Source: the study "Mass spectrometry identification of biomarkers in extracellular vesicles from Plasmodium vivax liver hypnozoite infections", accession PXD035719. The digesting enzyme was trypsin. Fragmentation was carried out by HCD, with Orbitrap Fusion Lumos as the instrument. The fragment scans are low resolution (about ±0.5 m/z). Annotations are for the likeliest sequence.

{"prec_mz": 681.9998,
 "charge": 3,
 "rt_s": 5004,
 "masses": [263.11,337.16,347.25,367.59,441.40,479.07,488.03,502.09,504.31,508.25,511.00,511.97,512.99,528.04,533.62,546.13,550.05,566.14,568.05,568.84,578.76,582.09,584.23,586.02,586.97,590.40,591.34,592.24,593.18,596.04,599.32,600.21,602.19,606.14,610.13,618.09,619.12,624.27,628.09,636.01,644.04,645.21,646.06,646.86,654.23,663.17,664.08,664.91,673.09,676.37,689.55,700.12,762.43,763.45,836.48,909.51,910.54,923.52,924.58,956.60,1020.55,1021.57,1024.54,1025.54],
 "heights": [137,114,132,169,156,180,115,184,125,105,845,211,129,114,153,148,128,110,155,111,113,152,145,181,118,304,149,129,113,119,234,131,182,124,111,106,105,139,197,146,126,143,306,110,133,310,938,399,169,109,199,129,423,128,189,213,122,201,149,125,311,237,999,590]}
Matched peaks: y3 at 347.25 | y5 at 590.40 | y6 at 689.55 | y7 at 836.48 | y8 at 923.52 | y9 at 1020.55 | y9++ at 511.00 | b5 at 599.32 | b6 at 762.43 | b7 at 909.51 | b8 at 1024.54 | precursor-H2O+++ at 676.37 | y5 13C at 591.34 | b6 13C at 763.45 | b7 13C at 910.54 | y8 13C at 924.58 | y9 13C at 1021.57 | b8 13C at 1025.54
Assignment: ALREEYFDPSM[Oxidation]VGWTVK
Estimated probability: 99%
Elemental formula: C93H138N22O28S
Precursor mass error: +0.2 ppm
Matched intensity: 42%
Bonds covered: 9 of 16
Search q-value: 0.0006
Residues the ladder does not order: A1-E5, G13-W14, T15-K17